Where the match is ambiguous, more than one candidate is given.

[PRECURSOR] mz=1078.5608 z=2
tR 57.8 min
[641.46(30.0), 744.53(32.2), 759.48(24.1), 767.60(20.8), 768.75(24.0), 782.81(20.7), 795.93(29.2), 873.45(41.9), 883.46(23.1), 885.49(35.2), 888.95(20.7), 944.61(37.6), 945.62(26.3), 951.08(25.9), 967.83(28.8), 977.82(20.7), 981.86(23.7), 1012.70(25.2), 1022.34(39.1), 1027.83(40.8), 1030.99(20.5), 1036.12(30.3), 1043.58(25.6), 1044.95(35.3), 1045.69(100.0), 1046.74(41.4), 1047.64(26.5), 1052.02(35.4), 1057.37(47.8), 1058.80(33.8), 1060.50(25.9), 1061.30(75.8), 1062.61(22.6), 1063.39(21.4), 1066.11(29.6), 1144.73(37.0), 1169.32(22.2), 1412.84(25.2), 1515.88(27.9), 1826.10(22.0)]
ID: DLVAELNQEVTAEEVNAALK (prob. 90%)
Mods: none | Formula: C92H154N24O35 | Cleavages seen: 8 of 19 | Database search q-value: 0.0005 | Organism: Bacillus subtilis | Termini: one end was not made by the enzyme | Residues whose order the peaks leave open: D1-L6, N7-Q8, E14-A17, A18-K20
Fragment assignments:
[641.46(30.0) [b6], 744.53(32.2) [y7], 759.48(24.1) [unassigned], 767.60(20.8) [unassigned], 768.75(24.0) [unassigned], 782.81(20.7) [unassigned], 795.93(29.2) [unassigned], 873.45(41.9) [y8], 883.46(23.1) [b8], 885.49(35.2) [unassigned], 888.95(20.7) [unassigned], 944.61(37.6) [y9], 945.62(26.3) [y9 13C], 951.08(25.9) [unassigned], 967.83(28.8) [unassigned], 977.82(20.7) [unassigned], 981.86(23.7) [unassigned], 1012.70(25.2) [b9], 1022.34(39.1) [unassigned], 1027.83(40.8) [unassigned], 1030.99(20.5) [unassigned], 1036.12(30.3) [unassigned], 1043.58(25.6) [unassigned], 1044.95(35.3) [unassigned], 1045.69(100.0) [y10], 1046.74(41.4) [y10 13C], 1047.64(26.5) [unassigned], 1052.02(35.4) [unassigned], 1057.37(47.8) [unassigned], 1058.80(33.8) [unassigned], 1060.50(25.9) [unassigned], 1061.30(75.8) [unassigned], 1062.61(22.6) [unassigned], 1063.39(21.4) [unassigned], 1066.11(29.6) [unassigned], 1144.73(37.0) [y11], 1169.32(22.2) [unassigned], 1412.84(25.2) [b13], 1515.88(27.9) [y14], 1826.10(22.0) [b17]]

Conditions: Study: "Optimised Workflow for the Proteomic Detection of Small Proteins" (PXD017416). In terms of species, the sample is from Bacillus subtilis subsp. subtilis str. 168. Digestion: trypsin. Fragmentation type: CID. Low-resolution MS/MS; allow 0.5 m/z on fragment masses.